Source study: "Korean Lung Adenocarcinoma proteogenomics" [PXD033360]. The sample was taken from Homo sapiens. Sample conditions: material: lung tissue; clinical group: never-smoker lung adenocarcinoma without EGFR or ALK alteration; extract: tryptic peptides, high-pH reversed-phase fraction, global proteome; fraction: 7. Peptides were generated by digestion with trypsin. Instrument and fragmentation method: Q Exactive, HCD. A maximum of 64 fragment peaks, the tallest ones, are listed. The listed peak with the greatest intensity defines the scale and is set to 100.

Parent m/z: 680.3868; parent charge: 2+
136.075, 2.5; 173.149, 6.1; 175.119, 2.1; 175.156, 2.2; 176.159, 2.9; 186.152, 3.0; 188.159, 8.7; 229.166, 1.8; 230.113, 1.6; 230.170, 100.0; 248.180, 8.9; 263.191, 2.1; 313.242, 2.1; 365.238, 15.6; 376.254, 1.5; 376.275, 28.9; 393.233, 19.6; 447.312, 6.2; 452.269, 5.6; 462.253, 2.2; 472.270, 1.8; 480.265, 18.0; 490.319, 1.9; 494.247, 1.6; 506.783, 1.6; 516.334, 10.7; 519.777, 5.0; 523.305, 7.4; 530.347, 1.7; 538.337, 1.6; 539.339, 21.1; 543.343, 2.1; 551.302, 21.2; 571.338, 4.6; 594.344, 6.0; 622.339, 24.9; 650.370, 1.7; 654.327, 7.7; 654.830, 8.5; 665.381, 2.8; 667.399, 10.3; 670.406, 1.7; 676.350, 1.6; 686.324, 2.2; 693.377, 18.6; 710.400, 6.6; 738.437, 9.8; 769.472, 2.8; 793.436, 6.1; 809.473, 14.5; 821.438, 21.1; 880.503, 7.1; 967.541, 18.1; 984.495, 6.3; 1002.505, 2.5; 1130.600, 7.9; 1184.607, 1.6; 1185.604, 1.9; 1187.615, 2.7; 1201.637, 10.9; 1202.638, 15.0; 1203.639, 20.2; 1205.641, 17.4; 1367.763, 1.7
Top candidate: [TMT6plex]-YSAAAQYK[TMT6plex], probability 99%
Molecular formula: C57[13C]8H100N12[15N]2O17 | Theoretical neutral mass: 1358.7600 Da | Intensity explained: 67% | Bonds covered: 7 of 7 | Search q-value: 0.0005 | Taxon: Homo sapiens | Order taken from the database: none
Marked peaks:
376.275	y1
539.339	y2
667.399	y3
738.437	y4
809.473	y5
880.503	y6
967.541	y7
393.233	b1
480.265	b2
551.302	b3
622.339	b4
693.377	b5
821.438	b6
984.495	b7
650.370	y3-NH3
462.253	b2-H2O
365.238	a1
452.269	a2
523.305	a3
594.344	a4
665.381	a5
793.436	a6
230.113	internal-SAA
136.075	Y immonium
230.170	intact tag